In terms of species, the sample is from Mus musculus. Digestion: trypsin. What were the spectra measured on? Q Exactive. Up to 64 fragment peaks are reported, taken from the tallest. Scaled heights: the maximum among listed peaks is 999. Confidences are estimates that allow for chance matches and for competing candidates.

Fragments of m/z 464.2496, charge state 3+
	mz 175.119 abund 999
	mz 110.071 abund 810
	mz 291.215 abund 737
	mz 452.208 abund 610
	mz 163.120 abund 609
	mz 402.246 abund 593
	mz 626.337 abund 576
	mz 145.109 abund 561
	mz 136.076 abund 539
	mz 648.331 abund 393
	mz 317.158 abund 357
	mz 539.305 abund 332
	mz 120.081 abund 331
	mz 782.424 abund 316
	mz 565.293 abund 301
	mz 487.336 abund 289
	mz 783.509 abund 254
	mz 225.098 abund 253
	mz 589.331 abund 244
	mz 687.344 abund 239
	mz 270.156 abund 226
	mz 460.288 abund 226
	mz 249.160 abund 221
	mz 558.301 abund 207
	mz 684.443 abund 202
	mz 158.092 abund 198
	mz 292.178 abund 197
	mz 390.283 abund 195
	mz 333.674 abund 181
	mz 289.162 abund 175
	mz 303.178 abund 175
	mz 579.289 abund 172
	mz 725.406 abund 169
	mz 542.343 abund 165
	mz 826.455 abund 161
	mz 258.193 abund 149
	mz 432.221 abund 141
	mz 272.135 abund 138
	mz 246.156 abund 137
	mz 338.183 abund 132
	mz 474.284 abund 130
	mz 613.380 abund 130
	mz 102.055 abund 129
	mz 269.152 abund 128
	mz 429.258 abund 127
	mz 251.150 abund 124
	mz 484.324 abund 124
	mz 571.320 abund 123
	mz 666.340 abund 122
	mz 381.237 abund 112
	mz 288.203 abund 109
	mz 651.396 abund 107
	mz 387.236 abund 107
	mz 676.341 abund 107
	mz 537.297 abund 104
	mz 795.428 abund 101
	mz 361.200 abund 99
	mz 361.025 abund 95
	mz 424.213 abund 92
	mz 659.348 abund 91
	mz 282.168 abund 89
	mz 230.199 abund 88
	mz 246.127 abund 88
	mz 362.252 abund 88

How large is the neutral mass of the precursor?
Take the m/z, subtract 1.00728, multiply what remains by 3, and you get 1389.727 Da.

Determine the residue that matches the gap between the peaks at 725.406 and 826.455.
Gap of 101.049 observed, consistent with residue mass 101.048 for threonine (T).

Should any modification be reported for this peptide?
Yes, this peptide carries an iTRAQ 4-plex tag on the N-terminus and carbamidomethylation on C2.

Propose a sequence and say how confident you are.
(+144.10)-FC(+57.02)ITVSHLNR (0.99)

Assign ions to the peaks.
175.12 y1 | 289.16 y2 | 402.25 y3 | 539.31 y4 | 270.16 y4^2 | 626.34 y5 | 725.41 y6 | 826.46 y7 | 292.18 b1 | 452.21 b2 | 565.29 b3 | 666.34 b4 | 158.09 y1-NH3 | 272.14 y2-NH3 | 648.33 b4-H2O | 424.21 a2 | 537.30 a3 | 225.10 internal-SH | 251.15 internal-HL | 338.18 internal-SHL | 110.07 imm. H | 120.08 imm. F | 145.11 tag ion